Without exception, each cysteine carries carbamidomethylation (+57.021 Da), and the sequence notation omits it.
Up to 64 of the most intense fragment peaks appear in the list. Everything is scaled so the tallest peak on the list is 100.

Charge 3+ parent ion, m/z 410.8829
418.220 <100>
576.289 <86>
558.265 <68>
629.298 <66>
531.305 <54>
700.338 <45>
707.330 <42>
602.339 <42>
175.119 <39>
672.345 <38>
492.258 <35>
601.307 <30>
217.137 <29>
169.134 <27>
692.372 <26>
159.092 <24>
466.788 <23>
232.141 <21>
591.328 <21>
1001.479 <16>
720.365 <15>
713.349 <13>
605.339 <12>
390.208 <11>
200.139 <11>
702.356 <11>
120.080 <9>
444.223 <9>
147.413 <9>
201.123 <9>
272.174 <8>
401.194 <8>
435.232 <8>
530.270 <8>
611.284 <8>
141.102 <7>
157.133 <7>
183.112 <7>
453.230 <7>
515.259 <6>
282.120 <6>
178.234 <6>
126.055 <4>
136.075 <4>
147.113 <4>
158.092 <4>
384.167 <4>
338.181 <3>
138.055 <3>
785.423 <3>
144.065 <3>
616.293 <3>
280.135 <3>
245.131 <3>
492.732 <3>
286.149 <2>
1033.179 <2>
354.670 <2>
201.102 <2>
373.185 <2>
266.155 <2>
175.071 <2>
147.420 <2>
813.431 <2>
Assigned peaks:
y3	418.220
b6	558.265
b7	629.298
y4	531.305
b8	700.338
y5	602.339
y1	175.119
a8	672.345
a7	601.307
imm. W	159.092
y2	232.141
b4	444.223
y3-NH3	401.194
a6	530.270
b7-H2O	611.284
b3^2	158.092
a9	785.423
y3-NH3^2	201.102
y4^2	266.155
b9	813.431
Putative IDs: {"RASEGGAALWGR": "99%"}
Modified residues: none
Calculated monoisotopic mass: 1229.6265 Da
Share of listed intensity explained: 52%
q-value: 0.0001
Observed mass: 1229.627 Da

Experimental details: Species in the dataset: Spodoptera frugiperda and Trichoplusia ni. enzyme=trypsin. Fragment peaks have been charge-reduced to 1+ wherever their charge could be determined.